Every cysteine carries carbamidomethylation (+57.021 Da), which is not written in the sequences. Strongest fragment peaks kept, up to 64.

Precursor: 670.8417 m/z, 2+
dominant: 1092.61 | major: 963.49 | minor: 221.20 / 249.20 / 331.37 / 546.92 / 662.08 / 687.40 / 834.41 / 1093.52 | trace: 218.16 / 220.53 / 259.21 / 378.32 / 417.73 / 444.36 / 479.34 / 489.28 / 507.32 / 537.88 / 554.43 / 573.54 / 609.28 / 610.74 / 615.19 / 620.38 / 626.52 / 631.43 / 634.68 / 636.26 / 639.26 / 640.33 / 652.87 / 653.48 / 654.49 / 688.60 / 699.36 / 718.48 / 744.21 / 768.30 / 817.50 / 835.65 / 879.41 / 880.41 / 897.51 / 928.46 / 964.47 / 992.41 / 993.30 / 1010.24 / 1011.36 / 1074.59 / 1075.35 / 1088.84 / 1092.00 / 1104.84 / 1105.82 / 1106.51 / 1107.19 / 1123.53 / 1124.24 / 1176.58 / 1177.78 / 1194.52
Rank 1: TFEEFNEIIAK
Estimated probability: 99%
PTMs: none | Theoretical neutral mass: 1339.6660 Da | Mass error: +2.1 ppm | Species: Serendipita vermifera | Observed mass: 1339.669 Da
Annotation:
218.16: y2
221.20: a2
249.20: b2
331.37: y3
378.32: b3
444.36: y4
489.28: b4-H2O
507.32: b4
546.92: y9++
620.38: y10++
636.26: b5-H2O
654.49: b5
662.08: precursor-H2O++
687.40: y6
688.60: y6 13C
768.30: b6
834.41: y7
879.41: b7-H2O
963.49: y8
964.47: y8 13C
992.41: b8-H2O
993.30: b8-NH3
1074.59: y9-H2O
1092.61: y9
1093.52: y9 13C
1106.51: b9-NH3
1123.53: b9
1176.58: b10-H2O
1194.52: b10

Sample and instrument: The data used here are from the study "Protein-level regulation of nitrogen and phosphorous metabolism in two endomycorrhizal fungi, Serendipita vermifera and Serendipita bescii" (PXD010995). The sample was prepared from Serendipita vermifera MAFF 305830. The sample: method: 2D LC-MS/MS, LTQ Orbitrap. The proteins were cleaved with trypsin. Expect fragment mass errors of up to 0.5 m/z.